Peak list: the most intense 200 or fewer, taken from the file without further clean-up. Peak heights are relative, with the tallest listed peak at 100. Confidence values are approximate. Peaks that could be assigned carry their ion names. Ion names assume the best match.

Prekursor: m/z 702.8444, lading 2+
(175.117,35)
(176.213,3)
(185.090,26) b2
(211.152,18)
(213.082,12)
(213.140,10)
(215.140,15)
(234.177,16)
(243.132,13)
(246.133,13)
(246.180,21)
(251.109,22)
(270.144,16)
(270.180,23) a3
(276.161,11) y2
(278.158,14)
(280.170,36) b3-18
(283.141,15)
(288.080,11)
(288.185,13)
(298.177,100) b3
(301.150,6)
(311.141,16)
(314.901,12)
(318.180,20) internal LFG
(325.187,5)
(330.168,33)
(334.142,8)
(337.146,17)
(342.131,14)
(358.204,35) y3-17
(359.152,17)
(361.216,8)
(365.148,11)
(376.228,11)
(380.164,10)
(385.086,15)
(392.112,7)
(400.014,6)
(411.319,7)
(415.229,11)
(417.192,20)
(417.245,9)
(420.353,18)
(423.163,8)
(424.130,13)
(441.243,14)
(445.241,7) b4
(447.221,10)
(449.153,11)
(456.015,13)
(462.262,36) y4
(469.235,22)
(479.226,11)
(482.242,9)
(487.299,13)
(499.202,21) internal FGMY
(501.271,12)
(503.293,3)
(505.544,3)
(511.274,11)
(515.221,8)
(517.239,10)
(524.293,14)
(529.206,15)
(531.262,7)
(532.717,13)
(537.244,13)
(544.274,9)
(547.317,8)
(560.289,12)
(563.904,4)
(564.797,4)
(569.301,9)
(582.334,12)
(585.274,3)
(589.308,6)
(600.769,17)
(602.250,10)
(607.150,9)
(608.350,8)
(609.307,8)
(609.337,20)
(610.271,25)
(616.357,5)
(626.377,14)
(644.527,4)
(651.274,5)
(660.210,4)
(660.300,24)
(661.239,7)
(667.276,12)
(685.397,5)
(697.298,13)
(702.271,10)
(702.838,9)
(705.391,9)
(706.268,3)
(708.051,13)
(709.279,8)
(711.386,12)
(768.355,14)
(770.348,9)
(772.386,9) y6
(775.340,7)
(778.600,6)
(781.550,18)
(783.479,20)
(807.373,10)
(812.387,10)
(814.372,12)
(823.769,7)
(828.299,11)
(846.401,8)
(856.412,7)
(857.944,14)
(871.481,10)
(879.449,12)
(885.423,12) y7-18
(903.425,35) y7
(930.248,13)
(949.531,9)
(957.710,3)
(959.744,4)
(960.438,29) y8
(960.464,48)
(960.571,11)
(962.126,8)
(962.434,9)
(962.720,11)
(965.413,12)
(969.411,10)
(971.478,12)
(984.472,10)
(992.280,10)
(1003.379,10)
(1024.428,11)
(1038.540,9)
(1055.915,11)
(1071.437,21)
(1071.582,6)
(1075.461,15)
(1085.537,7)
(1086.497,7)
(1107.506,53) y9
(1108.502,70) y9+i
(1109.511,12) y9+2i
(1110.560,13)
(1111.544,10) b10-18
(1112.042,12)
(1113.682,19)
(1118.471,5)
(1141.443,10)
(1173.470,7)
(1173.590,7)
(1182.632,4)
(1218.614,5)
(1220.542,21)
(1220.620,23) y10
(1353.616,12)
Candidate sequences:
#1 SPLFGMYFSVEK 98%
Calculated monoisotopic mass: 1403.6795 Da
Matched intensity: 26%
Peptide ends: one end was not made by the enzyme

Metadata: Biological source: Rattus norvegicus. The study asks how donor age affects liver graft quality during normothermic ex vivo machine perfusion. Livers from 3- and 12-month-old rats were either perfused for 6 hours at 37 °C or kept in static cold storage as reference (6 per group). Liver tissue and bile after perfusion were analysed by label-free proteomics. The sample: strain: Sprague-Dawley; material: liver tissue. The enzyme used for digestion was trypsin. Spectra from impact II.